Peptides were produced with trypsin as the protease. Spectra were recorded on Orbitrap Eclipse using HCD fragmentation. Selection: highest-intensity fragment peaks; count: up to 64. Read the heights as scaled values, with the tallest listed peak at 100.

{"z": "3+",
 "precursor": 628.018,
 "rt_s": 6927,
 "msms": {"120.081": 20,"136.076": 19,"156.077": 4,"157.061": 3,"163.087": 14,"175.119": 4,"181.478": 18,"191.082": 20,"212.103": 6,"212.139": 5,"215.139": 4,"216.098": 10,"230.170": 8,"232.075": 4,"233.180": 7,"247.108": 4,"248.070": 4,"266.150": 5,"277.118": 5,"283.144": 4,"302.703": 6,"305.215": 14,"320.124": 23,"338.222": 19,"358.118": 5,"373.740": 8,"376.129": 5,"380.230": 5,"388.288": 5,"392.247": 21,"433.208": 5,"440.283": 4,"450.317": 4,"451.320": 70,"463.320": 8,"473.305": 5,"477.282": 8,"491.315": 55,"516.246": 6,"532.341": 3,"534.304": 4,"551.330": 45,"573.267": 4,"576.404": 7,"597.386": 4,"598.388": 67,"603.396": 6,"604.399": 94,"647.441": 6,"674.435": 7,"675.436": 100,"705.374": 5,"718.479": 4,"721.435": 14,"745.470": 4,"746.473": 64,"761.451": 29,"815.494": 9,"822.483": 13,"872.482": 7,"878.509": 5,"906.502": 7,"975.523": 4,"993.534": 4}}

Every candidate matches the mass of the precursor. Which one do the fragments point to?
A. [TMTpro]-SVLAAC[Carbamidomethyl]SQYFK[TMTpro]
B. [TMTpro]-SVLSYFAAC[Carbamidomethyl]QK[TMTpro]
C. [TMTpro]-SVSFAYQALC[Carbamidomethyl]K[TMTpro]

Answer: A

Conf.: 99%
Ion assignments:
| m/z | ion |
|---|---|
| 451.320 | y1 |
| 598.388 | y2 |
| 761.451 | y3 |
| 392.247 | b1 |
| 491.315 | b2 |
| 604.399 | b3 |
| 675.436 | b4 |
| 746.473 | b5 |
| 906.502 | b6 |
| 993.534 | b7 |
| 872.482 | y4-NH3 |
| 473.305 | b2-H2O |
| 975.523 | b7-H2O |
| 463.320 | a2 |
| 576.404 | a3 |
| 647.441 | a4 |
| 718.479 | a5 |
| 878.509 | a6 |
| 216.098 | internal-SQ |
| 232.075 | internal-AC[Carbamidomethyl] |
| 248.070 | internal-C[Carbamidomethyl]S |
| 358.118 | internal-C[Carbamidomethyl]SQ-H2O |
| 376.129 | internal-C[Carbamidomethyl]SQ |
| 120.081 | imm(F) |
| 136.076 | imm(Y) |
| 305.215 | tag ion |